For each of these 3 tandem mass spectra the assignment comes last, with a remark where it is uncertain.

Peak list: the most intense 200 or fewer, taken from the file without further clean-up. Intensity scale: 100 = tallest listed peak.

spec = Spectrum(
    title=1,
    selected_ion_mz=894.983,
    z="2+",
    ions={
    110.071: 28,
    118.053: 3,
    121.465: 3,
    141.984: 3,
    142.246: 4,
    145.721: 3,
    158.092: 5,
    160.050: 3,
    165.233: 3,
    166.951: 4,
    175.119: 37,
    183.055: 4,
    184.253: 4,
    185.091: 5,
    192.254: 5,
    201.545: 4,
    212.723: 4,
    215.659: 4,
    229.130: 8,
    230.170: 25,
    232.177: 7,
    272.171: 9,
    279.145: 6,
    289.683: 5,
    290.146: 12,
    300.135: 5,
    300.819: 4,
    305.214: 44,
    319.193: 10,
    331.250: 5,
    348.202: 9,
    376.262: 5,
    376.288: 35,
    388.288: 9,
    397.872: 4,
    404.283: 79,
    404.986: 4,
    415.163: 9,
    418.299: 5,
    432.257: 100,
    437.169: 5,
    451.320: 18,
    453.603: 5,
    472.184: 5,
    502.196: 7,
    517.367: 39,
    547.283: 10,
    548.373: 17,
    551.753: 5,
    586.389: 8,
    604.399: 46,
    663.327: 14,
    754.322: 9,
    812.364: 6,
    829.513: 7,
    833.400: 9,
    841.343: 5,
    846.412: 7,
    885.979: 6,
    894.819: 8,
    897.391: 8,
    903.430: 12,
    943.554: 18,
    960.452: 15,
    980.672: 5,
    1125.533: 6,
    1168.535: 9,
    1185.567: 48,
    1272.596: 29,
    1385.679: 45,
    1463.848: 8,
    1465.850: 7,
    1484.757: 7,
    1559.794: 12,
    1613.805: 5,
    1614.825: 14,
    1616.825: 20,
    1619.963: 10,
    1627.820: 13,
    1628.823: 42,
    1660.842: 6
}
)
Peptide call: (+304.21)-VLSPQGGPW(+15.99)DSVAR
ID confidence: 40%
Alternative assignments: (+304.21)-VLSPQGGP(+15.99)WDSVAR [35%]
Localization is not certain.
Identified fragments for the leading candidate:
y4 432.257
b1 404.283
y11 1185.567
b3 604.399
y13 1385.679
whole tag 305.214
b2 517.367
y1 175.119
a1 376.288
y12 1272.596
b7 943.554
y9 960.452
y8 903.430
y5 547.283
PW(+15.99)D internal 415.163
y11-NH3 1168.535
b3-H2O 586.389
y2-NH3 229.130
PW(+15.99)DS internal 502.196
y7 846.412
b5 829.513
p-H2O²⁺ 885.979
GPW(+15.99)D internal 472.184
SP internal 185.091
y1-NH3 158.092
PW(+15.99) internal 300.135

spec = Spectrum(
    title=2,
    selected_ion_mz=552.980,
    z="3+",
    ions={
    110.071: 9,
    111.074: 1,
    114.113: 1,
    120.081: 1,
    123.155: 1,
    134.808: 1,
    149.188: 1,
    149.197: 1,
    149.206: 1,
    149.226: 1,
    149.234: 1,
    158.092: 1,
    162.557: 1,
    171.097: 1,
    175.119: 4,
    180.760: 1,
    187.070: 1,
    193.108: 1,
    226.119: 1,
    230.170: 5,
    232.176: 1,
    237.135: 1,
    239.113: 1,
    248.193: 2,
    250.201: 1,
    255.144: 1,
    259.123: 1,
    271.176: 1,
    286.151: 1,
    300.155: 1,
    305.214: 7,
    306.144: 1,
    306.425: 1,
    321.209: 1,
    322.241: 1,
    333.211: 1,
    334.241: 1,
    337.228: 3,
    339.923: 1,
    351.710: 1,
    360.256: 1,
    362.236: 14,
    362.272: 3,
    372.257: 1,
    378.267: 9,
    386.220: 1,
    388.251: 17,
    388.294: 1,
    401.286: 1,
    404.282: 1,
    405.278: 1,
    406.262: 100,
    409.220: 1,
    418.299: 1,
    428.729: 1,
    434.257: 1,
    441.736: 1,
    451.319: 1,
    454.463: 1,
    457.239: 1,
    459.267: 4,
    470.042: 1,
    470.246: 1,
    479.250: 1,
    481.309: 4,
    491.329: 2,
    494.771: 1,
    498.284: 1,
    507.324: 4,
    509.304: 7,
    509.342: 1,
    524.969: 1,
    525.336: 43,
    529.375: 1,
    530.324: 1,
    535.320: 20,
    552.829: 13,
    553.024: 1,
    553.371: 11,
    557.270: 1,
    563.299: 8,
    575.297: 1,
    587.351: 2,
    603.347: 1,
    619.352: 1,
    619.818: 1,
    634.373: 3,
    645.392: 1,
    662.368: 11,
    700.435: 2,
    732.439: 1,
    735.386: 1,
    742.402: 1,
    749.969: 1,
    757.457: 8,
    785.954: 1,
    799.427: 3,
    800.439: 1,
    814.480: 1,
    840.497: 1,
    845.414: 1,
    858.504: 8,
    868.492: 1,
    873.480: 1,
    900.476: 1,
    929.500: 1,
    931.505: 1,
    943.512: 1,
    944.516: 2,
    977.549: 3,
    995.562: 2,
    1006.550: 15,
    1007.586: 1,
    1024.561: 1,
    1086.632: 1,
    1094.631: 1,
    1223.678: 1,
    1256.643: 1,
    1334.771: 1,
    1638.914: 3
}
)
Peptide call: (+304.21)-EEVHTGLGELLR
ID confidence: 99%
Identified fragments:
a1 406.262
b3 662.368
immonium H 110.071
b2 563.299
y8 858.504
y7 757.457
whole tag 305.214
y1 175.119
b4 799.427
a3 634.373
y9-H2O 977.549
y9 995.562
y5 587.351
y6 700.435
b1 434.257
b5 900.476
b9 1256.643
b6²⁺ 479.250
y9²⁺ 498.284
y1-NH3 158.092
y3 401.286
b5-H2O²⁺ 441.736
b6-H2O²⁺ 470.246
y10 1094.631
b9-H2O²⁺ 619.818
LGE internal 300.155
VH internal 237.135
y8-H2O 840.497
HT internal 239.113
y11 1223.678
y2-NH3 271.176
y4 530.324
HTGL internal 409.220
GE internal 187.070
immonium H 13C 111.074

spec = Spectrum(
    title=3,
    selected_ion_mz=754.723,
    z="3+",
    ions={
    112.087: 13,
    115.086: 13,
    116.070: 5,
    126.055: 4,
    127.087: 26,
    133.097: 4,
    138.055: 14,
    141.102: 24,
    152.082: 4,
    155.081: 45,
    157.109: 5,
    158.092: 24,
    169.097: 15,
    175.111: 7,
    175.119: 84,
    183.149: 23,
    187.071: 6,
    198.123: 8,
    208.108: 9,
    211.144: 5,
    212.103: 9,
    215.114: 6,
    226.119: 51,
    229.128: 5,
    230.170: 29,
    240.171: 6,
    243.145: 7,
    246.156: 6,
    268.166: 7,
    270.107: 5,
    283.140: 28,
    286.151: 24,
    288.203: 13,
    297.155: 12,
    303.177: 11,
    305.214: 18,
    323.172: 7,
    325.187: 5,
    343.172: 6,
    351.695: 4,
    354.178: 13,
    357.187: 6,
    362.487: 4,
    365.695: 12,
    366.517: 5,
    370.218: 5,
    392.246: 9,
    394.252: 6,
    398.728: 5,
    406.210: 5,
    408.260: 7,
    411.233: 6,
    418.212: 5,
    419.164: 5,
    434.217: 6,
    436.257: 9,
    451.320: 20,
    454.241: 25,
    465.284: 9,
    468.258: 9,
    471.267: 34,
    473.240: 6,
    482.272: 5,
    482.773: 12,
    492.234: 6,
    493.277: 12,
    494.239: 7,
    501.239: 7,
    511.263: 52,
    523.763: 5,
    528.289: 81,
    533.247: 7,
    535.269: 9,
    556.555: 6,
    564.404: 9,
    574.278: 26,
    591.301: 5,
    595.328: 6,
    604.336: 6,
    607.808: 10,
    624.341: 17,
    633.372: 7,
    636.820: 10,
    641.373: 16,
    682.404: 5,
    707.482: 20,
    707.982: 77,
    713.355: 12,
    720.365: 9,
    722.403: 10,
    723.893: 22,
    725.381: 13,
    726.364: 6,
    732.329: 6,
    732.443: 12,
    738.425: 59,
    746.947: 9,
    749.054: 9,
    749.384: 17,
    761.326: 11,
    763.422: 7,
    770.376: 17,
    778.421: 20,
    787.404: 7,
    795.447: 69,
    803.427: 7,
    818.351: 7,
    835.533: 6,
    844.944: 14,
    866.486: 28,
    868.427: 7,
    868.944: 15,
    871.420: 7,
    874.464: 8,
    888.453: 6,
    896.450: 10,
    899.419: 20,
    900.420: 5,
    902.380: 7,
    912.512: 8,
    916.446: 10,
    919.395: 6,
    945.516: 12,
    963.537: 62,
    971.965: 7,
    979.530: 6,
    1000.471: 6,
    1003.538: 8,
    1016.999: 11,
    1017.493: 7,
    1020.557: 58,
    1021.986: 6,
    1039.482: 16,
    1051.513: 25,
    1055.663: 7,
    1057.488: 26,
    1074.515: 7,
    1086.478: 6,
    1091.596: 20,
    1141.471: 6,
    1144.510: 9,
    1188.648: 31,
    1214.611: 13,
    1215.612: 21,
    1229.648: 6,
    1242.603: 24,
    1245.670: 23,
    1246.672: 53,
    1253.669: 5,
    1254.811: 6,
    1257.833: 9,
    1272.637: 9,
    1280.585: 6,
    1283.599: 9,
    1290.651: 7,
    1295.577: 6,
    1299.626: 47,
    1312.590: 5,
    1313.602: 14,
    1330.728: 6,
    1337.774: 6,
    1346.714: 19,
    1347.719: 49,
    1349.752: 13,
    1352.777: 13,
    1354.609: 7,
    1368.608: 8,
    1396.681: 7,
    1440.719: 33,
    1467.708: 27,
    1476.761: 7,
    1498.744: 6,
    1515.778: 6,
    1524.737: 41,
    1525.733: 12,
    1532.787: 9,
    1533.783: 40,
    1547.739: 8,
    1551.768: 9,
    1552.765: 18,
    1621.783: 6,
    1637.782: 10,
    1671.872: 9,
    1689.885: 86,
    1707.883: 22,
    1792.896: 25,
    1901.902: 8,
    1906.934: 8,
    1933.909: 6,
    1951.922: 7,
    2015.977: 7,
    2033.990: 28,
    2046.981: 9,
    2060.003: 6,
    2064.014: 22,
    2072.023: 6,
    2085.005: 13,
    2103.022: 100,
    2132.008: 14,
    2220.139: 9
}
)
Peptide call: (+304.21)-N(-17.03)GDRGETGPAGPAGPIGPAGAR
ID confidence: 70%
Identified fragments:
y1 175.119
y6 528.289
y9 795.447
y11 963.537
y8 738.425
y12 1020.557
y6-NH3 511.263
GPA internal 226.119
b11 1299.626
GP internal 155.081
b14 1524.737
y5 471.267
y14 1188.648
GPAG internal 283.140
y10 866.486
b13 1467.708
b3 574.278
GP-CO internal 127.087
b8-NH3 1057.488
y5-NH3 454.241
PA-CO internal 141.102
y3-NH3 286.151
y1-NH3 158.092
b10 1242.603
y15 1245.670
PI-CO internal 183.149
y13 1091.596
b6-NH3 899.419
y9-NH3 778.421
y16 1346.714
whole tag 305.214
b5-NH3 770.376
p-NH3³⁺ 13C 749.384
y7-NH3 624.341
y7 641.373
PA internal 169.097
y19²⁺ 844.944
immonium R-NH3 112.087
a10 1214.611
b14 13C 1525.733
b4²⁺ 365.695
AGPA internal 297.155
b4-NH3 713.355
PAGPIG internal 493.277
y3 303.177
b6 916.446
b17²⁺ 896.450
y18 1532.787
PAGPI internal 436.257
p-NH3³⁺ 749.054
y12-NH3 1003.538
b8 1074.515
b5 787.404
GPI internal 268.166
b12 1396.681
PAGP internal 323.172
RGE internal 343.172
y2 246.156
b15 1621.783
GE internal 187.071
y4-NH3 357.187
b7-NH3 1000.471
a6 888.453
GPIG internal 325.187
b6-NH3 13C 900.420
y2-NH3 229.128
y1-H2O 157.109
y11²⁺ 482.272
PI internal 211.144

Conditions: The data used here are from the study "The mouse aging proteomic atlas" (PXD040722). Biological source: Mus musculus. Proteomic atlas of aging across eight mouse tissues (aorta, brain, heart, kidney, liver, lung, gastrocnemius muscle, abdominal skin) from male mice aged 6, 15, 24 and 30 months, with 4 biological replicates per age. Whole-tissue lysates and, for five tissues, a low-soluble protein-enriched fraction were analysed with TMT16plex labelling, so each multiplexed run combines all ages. Proteolytic enzyme: trypsin. Which instrument? Orbitrap Fusion Lumos.